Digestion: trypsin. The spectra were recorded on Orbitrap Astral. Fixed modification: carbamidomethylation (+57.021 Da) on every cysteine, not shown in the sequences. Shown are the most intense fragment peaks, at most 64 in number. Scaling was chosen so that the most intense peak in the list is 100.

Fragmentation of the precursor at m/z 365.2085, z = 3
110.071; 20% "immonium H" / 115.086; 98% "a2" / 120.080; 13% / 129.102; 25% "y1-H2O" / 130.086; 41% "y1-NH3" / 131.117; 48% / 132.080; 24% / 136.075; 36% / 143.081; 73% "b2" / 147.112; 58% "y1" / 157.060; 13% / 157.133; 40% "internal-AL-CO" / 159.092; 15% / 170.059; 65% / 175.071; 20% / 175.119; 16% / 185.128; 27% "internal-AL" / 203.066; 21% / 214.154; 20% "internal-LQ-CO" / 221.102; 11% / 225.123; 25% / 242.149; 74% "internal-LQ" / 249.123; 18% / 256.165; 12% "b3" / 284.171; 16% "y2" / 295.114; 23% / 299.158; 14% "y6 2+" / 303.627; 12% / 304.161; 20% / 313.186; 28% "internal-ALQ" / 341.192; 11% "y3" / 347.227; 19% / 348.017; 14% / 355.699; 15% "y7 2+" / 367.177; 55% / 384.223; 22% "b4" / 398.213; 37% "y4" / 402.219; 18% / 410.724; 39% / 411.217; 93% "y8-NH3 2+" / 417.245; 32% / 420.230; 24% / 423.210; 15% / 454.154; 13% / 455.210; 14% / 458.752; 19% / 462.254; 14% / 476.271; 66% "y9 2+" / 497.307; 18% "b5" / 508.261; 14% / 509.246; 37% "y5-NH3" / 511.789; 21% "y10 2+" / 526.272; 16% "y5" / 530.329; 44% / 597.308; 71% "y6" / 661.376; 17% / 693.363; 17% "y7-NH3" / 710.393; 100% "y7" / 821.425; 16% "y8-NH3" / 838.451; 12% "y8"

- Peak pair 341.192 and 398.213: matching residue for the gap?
  Observed difference: 57.021. Matching residue: glycine (G). Residue mass: 57.021.

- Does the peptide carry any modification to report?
  No modifications to list.

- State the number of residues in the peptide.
  11 residues.

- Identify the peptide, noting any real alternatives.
  AALQLAQGGHK
Estimated confidence: 99%
Other contenders: none close

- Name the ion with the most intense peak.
  m/z 710.393 is labelled y7, which refers to the last 7 residues (LAQGGHK), charge 1+.

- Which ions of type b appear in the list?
  b2, b3, b4 and b5.